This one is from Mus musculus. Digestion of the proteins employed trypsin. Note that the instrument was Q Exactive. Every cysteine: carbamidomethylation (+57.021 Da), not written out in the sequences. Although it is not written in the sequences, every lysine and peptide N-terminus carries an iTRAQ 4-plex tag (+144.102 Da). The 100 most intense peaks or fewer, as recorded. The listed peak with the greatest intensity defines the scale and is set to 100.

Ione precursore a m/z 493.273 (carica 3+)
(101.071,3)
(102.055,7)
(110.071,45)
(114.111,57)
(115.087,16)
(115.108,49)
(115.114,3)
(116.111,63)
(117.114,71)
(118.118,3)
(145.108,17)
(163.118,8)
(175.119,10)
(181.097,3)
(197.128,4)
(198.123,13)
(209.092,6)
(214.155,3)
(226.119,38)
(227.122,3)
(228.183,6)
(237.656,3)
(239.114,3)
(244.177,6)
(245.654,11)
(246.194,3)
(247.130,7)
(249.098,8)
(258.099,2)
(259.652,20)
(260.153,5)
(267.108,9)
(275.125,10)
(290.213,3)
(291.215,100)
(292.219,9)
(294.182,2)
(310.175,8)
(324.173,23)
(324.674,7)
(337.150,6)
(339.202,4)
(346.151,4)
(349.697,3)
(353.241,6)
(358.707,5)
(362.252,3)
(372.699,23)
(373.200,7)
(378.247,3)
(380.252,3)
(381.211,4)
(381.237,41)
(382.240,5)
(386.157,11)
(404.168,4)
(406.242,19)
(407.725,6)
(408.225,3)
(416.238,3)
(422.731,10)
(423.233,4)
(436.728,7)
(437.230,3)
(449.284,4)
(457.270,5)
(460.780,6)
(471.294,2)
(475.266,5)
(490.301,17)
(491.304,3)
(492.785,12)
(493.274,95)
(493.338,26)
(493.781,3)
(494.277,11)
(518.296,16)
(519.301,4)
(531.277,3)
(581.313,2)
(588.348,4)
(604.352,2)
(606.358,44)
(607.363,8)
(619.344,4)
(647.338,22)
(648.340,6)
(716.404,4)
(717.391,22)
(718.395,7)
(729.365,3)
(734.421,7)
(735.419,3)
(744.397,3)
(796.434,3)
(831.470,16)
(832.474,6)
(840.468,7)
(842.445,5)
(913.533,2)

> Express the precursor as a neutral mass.
The expression (m/z − 1.00728) × 3 evaluates to 1476.797 Da.

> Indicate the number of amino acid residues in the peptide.
The peptide is 10 residues long.

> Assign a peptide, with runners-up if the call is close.
VHHEPQLSDK
ID confidence: 99%

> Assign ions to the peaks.
m/z 101.071: Q immonium
m/z 102.055: E immonium
m/z 110.071: H immonium
m/z 114.111: tag reporter
m/z 115.108: tag reporter
m/z 115.114: tag reporter
m/z 116.111: tag reporter
m/z 117.114: tag reporter
m/z 118.118: tag reporter M+1
m/z 145.108: whole tag
m/z 198.123: internal PQ-CO
m/z 226.119: internal PQ
m/z 227.122: internal PQ M+1
m/z 239.114: internal HE-CO
m/z 244.177: b1
m/z 247.130: internal HH-CO
m/z 249.098: internal HE-H2O
m/z 259.652: b3++
m/z 260.153: b3++ M+1
m/z 267.108: internal HE
m/z 275.125: internal HH
m/z 291.215: y1
m/z 292.219: y1 M+1
m/z 324.173: b4++
m/z 324.674: b4++ M+1
m/z 339.202: internal PQL
m/z 353.241: a2
m/z 358.707: y5-H2O++
m/z 372.699: b5++
m/z 373.200: b5++ M+1
m/z 381.237: b2
m/z 382.240: b2 M+1
m/z 386.157: internal HHE-H2O
m/z 404.168: internal HHE
m/z 406.242: y2
m/z 407.725: y6-NH3++
m/z 408.225: y6-NH3++ M+1
m/z 416.238: y6++
m/z 436.728: b6++
m/z 437.230: b6++ M+1
m/z 475.266: y3-H2O
m/z 490.301: a3
m/z 491.304: a3 M+1
m/z 493.274: p+++
m/z 518.296: b3
m/z 519.301: b3 M+1
m/z 588.348: y4-H2O
m/z 606.358: y4
m/z 607.363: y4 M+1
m/z 619.344: a4
m/z 647.338: b4
m/z 648.340: b4 M+1
m/z 716.404: y5-H2O
m/z 717.391: y5-NH3
m/z 718.395: y5-NH3 M+1
m/z 734.421: y5
m/z 735.419: y5 M+1
m/z 744.397: b5
m/z 831.470: y6
m/z 832.474: y6 M+1